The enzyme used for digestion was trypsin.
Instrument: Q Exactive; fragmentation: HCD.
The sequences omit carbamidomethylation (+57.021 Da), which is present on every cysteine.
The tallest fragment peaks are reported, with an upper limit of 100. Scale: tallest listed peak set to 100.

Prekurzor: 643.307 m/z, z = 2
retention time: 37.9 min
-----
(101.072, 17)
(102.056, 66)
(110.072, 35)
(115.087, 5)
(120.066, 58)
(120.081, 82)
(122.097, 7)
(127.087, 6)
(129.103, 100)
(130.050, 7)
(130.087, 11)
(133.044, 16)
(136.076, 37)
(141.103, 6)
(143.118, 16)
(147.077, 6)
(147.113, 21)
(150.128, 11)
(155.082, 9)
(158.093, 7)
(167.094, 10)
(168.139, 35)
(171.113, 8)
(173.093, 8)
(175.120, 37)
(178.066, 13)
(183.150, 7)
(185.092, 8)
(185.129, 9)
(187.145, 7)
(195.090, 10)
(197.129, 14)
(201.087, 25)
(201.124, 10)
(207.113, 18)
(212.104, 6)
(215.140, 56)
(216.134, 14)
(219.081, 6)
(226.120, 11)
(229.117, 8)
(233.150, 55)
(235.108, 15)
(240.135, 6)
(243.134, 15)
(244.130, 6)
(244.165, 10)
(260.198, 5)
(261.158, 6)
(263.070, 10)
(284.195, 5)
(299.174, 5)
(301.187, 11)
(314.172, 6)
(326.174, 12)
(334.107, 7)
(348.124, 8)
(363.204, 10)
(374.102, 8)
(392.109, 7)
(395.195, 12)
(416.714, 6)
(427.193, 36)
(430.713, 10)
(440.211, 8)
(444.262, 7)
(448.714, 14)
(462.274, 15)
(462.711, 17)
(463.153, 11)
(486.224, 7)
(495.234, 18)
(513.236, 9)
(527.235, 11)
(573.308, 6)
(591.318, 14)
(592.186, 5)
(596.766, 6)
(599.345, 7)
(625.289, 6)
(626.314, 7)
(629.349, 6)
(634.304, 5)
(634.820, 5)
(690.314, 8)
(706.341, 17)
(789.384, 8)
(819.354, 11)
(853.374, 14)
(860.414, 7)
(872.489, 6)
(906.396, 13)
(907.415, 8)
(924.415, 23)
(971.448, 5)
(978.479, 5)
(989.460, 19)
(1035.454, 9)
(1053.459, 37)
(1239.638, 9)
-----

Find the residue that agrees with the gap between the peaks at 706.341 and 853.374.
The two peaks differ by 147.033; this matches methionine (M) with oxidation, residue mass 147.035.

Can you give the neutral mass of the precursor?
The calculation (m/z − 1.00728) × 2 returns 1284.599 Da.

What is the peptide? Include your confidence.
1) FSKVEDM[Oxidation]AELT - 99%

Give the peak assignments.
120.066 is y1; 233.150 is y2; 235.108 is b2; 363.204 is b3; 462.274 is b4; 591.318 is b5; 706.341 is b6; 853.374 is b7; 427.193 is b7^2; 924.415 is b8; 462.711 is b8^2; 1053.459 is b9; 527.235 is b9^2; 102.056 is y1-18; 215.140 is y2-18; 444.262 is b4-18; 573.308 is b5-18; 789.384 is b7-64; 860.414 is b8-64; 906.396 is b8-18; 989.460 is b9-64; 1035.454 is b9-18; 207.113 is a2; 634.304 is precursor-18^2; 314.172 is internal AEL; 334.107 is internal DM[Oxidation]A; 348.124 is internal M[Oxidation]AE; 463.153 is internal EDM[Oxidation]A; 120.081 is immonium F